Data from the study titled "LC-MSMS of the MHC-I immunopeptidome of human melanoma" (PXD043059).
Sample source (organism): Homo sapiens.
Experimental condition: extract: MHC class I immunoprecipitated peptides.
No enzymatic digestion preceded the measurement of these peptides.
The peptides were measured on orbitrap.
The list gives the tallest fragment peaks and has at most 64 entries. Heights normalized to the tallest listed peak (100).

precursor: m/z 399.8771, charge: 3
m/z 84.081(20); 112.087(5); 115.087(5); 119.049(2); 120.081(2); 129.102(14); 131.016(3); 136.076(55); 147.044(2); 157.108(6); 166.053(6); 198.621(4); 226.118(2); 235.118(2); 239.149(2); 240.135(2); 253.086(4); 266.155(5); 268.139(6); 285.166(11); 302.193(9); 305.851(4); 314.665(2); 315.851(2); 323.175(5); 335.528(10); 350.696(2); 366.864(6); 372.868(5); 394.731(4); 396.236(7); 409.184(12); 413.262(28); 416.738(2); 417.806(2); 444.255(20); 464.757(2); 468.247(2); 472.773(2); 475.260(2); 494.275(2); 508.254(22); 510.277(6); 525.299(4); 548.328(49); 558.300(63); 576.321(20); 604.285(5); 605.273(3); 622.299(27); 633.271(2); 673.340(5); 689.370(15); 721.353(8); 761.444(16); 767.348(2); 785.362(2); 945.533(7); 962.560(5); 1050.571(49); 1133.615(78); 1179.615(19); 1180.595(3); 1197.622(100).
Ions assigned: 166.053 y1 +M(+15.99) | 253.086 y2 +S | 409.184 y3 +R | 508.254 y4 +V | 622.299 y5 +N | 785.362 y6 +Y | 285.166 b2 +RQ | 413.262 b3 +K | 576.321 b4 +Y | 945.533 b7 +NVR | 444.255 y4-CH4SO | 558.300 y5-CH4SO | 604.285 y5-H2O | 605.273 y5-NH3 | 767.348 y6-H2O | 268.139 b2-NH3 | 396.236 b3-NH3 | 198.621 b3-NH3^2 | 673.340 b5-NH3 | 464.757 b7-NH3^2 | 548.328 a4 | 1197.622 precursor | 84.081 imm. K-NH3 | 112.087 imm. R-NH3 | 136.076 imm. Y
ID: RQKYNVRSM(+15.99) (0.99)
Modifications: oxidation on M9
Elemental formula: C49H84N18O15S
Explained intensity: 61%
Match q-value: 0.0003
Measured neutral mass: 1196.609 Da
Residues whose order the peaks leave open: R1-Q2